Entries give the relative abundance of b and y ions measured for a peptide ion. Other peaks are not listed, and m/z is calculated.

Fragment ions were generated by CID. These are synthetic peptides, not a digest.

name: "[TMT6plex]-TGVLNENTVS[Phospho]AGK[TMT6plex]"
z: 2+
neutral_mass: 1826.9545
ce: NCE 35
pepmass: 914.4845
mz: [331.218, 376.276, 388.239, 433.297, 436.228, 487.308, 504.334, 557.771, 600.392, 614.792, 671.333, 714.435, 720.868, 749.379, 770.401, 843.477, 871.449, 957.520, 985.492, 1058.568, 1114.534, 1157.636, 1228.577, 1341.661, 1395.672, 1452.693, 1497.751]
I: [9, 63, 12, 37, 1, 43, 76, 22, 46, 21, 25, 29, 6, 7, 7, 100, 50, 29, 24, 18, 7, 66, 24, 12, 4, 16, 4]
ion: ["b1", "y1", "b2", "y2", "y6²⁺", "b3", "y3", "y8²⁺", "b4", "y9²⁺", "y4", "b5", "y11²⁺", "y12²⁺", "y5", "b6", "y6", "b7", "y7", "b8", "y8", "b9", "y9", "y10", "b11", "b12", "y12"]

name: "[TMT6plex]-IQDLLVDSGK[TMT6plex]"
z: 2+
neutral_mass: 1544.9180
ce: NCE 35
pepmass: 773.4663
mz: [343.254, 376.276, 433.297, 471.313, 520.329, 586.340, 635.356, 699.424, 734.425, 812.508, 847.509, 911.576, 960.593, 1026.603, 1075.620, 1113.635, 1170.657, 1203.678]
I: [14, 6, 8, 11, 97, 100, 30, 26, 29, 34, 23, 24, 78, 83, 15, 4, 2, 19]
ion: ["b1", "y1", "y2", "b2", "y3", "b3", "y4", "b4", "y5", "b5", "y6", "b6", "y7", "b7", "y8", "b8", "b9", "y9"]

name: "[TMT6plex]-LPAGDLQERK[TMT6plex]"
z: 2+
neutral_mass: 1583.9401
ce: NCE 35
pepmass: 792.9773
mz: [343.254, 376.276, 440.307, 451.785, 511.344, 532.377, 568.366, 573.327, 605.343, 621.854, 661.419, 683.393, 902.562, 924.535, 1017.589, 1053.578, 1074.610, 1145.648, 1209.679, 1242.700]
I: [37, 15, 1, 13, 3, 14, 2, 1, 4, 45, 2, 45, 51, 3, 3, 11, 4, 3, 9, 100]
ion: ["b1", "y1", "b2", "y5²⁺", "b3", "y2", "b4", "y8²⁺", "b9²⁺", "y9²⁺", "y3", "b5", "y5", "b7", "y6", "b8", "y7", "y8", "b9", "y9"]

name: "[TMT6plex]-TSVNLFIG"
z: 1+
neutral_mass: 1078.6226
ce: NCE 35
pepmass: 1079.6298
mz: [331.218, 418.250, 517.318, 631.361, 744.445, 891.514, 1004.598]
I: [6, 17, 29, 80, 100, 100, 30]
ion: ["b1", "b2", "b3", "b4", "b5", "b6", "b7"]

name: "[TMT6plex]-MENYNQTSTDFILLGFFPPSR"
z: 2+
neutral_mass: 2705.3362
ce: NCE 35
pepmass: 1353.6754
mz: [456.257, 490.253, 573.837, 603.325, 604.296, 704.885, 750.393, 755.409, 767.360, 798.925, 807.415, 849.448, 881.402, 913.478, 920.499, 970.499, 1009.461, 1033.583, 1052.031, 1109.052, 1110.509, 1146.667, 1173.574, 1197.541, 1293.735, 1298.588, 1408.762, 1413.615, 1509.810, 1560.684, 1596.842, 1673.768, 1697.890, 1786.852, 1825.948, 1899.936, 1939.991, 1956.957]
I: [15, 11, 17, 13, 17, 2, 6, 1, 15, 2, 33, 2, 18, 3, 25, 2, 27, 29, 3, 6, 16, 15, 4, 12, 100, 12, 11, 56, 13, 19, 22, 21, 26, 16, 7, 16, 17, 4]
ion: ["y4", "b2", "y10²⁺", "y5", "b3", "y12²⁺", "y6", "y13²⁺", "b4", "y14²⁺", "y7", "y15²⁺", "b5", "y16²⁺", "y8", "y17²⁺", "b6", "y9", "y18²⁺", "y19²⁺", "b7", "y10", "y20²⁺", "b8", "y11", "b9", "y12", "b10", "y13", "b11", "y14", "b12", "y15", "b13", "y16", "b14", "y17", "b15"]

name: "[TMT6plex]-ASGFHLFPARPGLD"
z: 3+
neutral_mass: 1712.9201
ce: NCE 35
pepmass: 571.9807
mz: [363.201, 365.198, 401.203, 421.740, 436.735, 445.261, 495.274, 543.800, 557.304, 561.806, 592.329, 628.341, 657.369, 707.367, 725.394, 729.388, 790.949, 842.472, 872.462, 985.547, 989.541]
I: [7, 96, 3, 76, 3, 2, 43, 1, 2, 3, 37, 3, 7, 1, 100, 13, 3, 2, 43, 11, 1]
ion: ["y7²⁺", "b5²⁺", "y4", "b6²⁺", "y8²⁺", "b3", "b7²⁺", "b8²⁺", "y5", "y10²⁺", "b4", "y6", "b10²⁺", "y13²⁺", "y7", "b5", "b13²⁺", "b6", "y8", "y9", "b7"]

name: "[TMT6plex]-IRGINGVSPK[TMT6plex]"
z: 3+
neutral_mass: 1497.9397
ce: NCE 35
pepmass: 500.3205
mz: [237.168, 250.181, 278.692, 280.684, 335.234, 343.254, 358.729, 376.276, 392.256, 420.766, 470.301, 472.292, 473.328, 513.817, 556.377, 560.361, 562.343, 578.854, 659.429, 669.461, 716.450, 783.504, 830.493, 840.525, 939.594, 1000.599, 1026.626]
I: [29, 4, 4, 10, 2, 6, 2, 62, 17, 30, 62, 12, 100, 56, 2, 54, 6, 5, 7, 3, 6, 3, 2, 5, 10, 2, 10]
ion: ["y2²⁺", "b2²⁺", "b3²⁺", "y3²⁺", "b4²⁺", "b1", "y5²⁺", "y1", "b5²⁺", "b6²⁺", "b7²⁺", "y7²⁺", "y2", "b8²⁺", "b3", "y3", "b9²⁺", "y9²⁺", "y4", "b4", "y5", "b5", "y6", "b6", "b7", "y8", "b8"]

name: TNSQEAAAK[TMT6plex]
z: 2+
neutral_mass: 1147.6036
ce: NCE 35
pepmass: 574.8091
mz: [216.098, 295.197, 303.130, 359.718, 376.276, 423.748, 431.188, 447.313, 467.264, 518.350, 524.285, 560.231, 589.387, 631.268, 702.305, 718.430, 773.342, 846.488, 933.520]
I: [11, 1, 5, 1, 100, 15, 7, 100, 20, 85, 11, 46, 53, 18, 32, 28, 32, 3, 9]
ion: ["b2", "y4²⁺", "b3", "y5²⁺", "y1", "y6²⁺", "b4", "y2", "y7²⁺", "y3", "y8²⁺", "b5", "y4", "b6", "b7", "y5", "b8", "y6", "y7"]

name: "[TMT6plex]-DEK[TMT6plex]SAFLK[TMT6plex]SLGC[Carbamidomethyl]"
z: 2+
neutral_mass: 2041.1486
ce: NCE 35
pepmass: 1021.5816
mz: [345.197, 474.240, 625.363, 784.965, 793.444, 803.992, 831.498, 847.508, 849.487, 904.050, 906.528, 918.530, 932.561, 989.567, 1053.596, 1124.634, 1136.635, 1211.666, 1249.719, 1568.923, 1606.977, 1697.966]
I: [6, 3, 1, 20, 14, 43, 10, 36, 100, 34, 13, 9, 32, 50, 8, 8, 10, 10, 11, 4, 1, 5]
ion: ["b1", "b2", "b7²⁺", "y10²⁺", "y5", "b8²⁺", "b3", "b9²⁺", "y11²⁺", "b10²⁺", "y6", "b4", "b11²⁺", "b5", "y7", "y8", "b6", "y9", "b7", "y10", "b8", "y11"]

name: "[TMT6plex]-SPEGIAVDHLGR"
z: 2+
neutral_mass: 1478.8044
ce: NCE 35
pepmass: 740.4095
mz: [317.202, 345.224, 348.693, 384.212, 414.255, 440.754, 482.283, 543.298, 568.301, 582.312, 597.310, 600.319, 624.843, 653.354, 696.379, 713.403, 767.416, 784.440, 880.500, 883.509, 937.521, 998.536, 1066.564, 1135.594, 1163.617, 1248.679, 1305.700]
I: [17, 2, 2, 2, 1, 1, 97, 14, 14, 4, 4, 6, 7, 5, 7, 13, 8, 8, 3, 8, 19, 100, 3, 3, 38, 2, 7]
ion: ["b1", "y3", "y6²⁺", "y7²⁺", "b2", "y8²⁺", "y4", "b3", "b9²⁺", "y11²⁺", "y5", "b4", "b10²⁺", "b11²⁺", "y6", "b5", "y7", "b6", "y8", "b7", "y9", "b8", "y10", "b9", "y11", "b10", "b11"]

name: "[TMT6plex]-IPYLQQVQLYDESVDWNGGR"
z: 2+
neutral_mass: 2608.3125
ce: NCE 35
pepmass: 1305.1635
mz: [403.205, 440.307, 589.284, 603.370, 704.311, 705.818, 716.454, 803.379, 844.513, 890.411, 947.440, 972.572, 1003.982, 1019.454, 1071.640, 1134.481, 1199.699, 1312.783, 1410.628, 1475.846, 1538.687, 1590.873, 1637.755, 1719.916, 1765.814, 1806.948, 1893.873, 1906.016]
I: [2, 2, 94, 11, 19, 5, 17, 13, 18, 37, 1, 33, 4, 100, 33, 77, 30, 19, 38, 17, 30, 49, 30, 14, 16, 3, 12, 3]
ion: ["y4", "b2", "y5", "b3", "y6", "y12²⁺", "b4", "y7", "b5", "y8", "y16²⁺", "b6", "y17²⁺", "y9", "b7", "y10", "b8", "b9", "y12", "b10", "y13", "b11", "y14", "b12", "y15", "b13", "y16", "b14"]

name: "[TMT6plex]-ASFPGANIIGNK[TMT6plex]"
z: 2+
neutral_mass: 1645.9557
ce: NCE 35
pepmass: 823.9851
mz: [301.207, 376.276, 388.239, 490.319, 508.309, 535.308, 547.340, 556.835, 630.369, 632.361, 660.424, 689.382, 760.419, 773.508, 874.462, 887.551, 958.588, 987.546, 1015.610, 1100.630, 1112.662, 1157.652, 1259.731, 1271.695, 1346.763]
I: [8, 6, 18, 5, 2, 38, 34, 6, 3, 1, 23, 4, 7, 7, 12, 13, 5, 18, 7, 22, 100, 4, 12, 6, 16]
ion: ["b1", "y1", "b2", "y2", "y8²⁺", "b3", "y3", "y9²⁺", "y10²⁺", "b4", "y4", "b5", "b6", "y5", "b7", "y6", "y7", "b8", "y8", "b9", "y9", "b10", "y10", "b11", "y11"]

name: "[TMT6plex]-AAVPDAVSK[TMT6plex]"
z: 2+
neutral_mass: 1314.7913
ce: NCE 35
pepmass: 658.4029
mz: [301.207, 372.244, 376.276, 463.308, 471.313, 472.784, 562.376, 568.366, 633.413, 683.393, 748.440, 754.430, 845.493, 853.498, 940.530, 944.561, 1015.599]
I: [15, 48, 7, 15, 67, 14, 7, 2, 49, 27, 3, 5, 100, 5, 4, 7, 10]
ion: ["b1", "b2", "y1", "y2", "b3", "y7²⁺", "y3", "b4", "y4", "b5", "y5", "b6", "y6", "b7", "b8", "y7", "y8"]